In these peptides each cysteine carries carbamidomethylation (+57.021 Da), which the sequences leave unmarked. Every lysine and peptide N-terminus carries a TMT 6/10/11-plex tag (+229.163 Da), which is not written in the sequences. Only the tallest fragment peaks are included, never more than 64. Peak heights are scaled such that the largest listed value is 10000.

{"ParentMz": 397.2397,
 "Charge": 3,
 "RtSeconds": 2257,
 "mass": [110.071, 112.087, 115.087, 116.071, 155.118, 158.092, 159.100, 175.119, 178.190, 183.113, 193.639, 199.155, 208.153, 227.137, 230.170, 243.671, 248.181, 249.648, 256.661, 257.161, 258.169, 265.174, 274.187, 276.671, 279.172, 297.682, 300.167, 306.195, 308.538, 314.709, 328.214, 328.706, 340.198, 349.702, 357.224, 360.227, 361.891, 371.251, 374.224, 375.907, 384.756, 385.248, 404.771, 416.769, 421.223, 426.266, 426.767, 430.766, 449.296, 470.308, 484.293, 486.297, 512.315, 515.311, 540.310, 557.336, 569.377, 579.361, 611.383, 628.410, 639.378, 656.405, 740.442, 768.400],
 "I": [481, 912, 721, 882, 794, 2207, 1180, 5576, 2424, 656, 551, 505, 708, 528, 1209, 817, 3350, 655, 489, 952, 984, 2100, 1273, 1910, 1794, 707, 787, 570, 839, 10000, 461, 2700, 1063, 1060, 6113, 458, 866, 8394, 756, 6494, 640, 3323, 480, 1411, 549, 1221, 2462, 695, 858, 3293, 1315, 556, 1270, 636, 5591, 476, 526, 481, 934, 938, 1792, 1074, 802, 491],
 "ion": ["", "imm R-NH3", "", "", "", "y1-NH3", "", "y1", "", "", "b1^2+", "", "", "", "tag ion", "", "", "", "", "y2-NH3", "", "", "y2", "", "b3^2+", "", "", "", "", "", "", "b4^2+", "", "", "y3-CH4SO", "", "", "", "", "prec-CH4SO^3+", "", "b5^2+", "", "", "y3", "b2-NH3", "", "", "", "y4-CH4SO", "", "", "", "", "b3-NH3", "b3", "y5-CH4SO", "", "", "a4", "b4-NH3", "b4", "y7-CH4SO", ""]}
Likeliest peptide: RGNVIM(+15.99)VR
Confidence: near certain, 99%
Mods: oxidation on M6
Molecular formula: C47[13C]4H93N16[15N]O13S
Calculated monoisotopic mass: 1188.6964 Da
Matched intensity: 46%
Bond coverage: 6 of 7
From protein: Ankyrin-1 (ANK1, P16157)
Residues: 249-256
Organism: Homo sapiens
Residues the ladder does not order: G2-N3

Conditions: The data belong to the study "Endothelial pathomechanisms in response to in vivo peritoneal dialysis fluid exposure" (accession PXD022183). Species sampled: Homo sapiens. For digestion, trypsin was used. Which instrument and fragmentation? Q Exactive and HCD.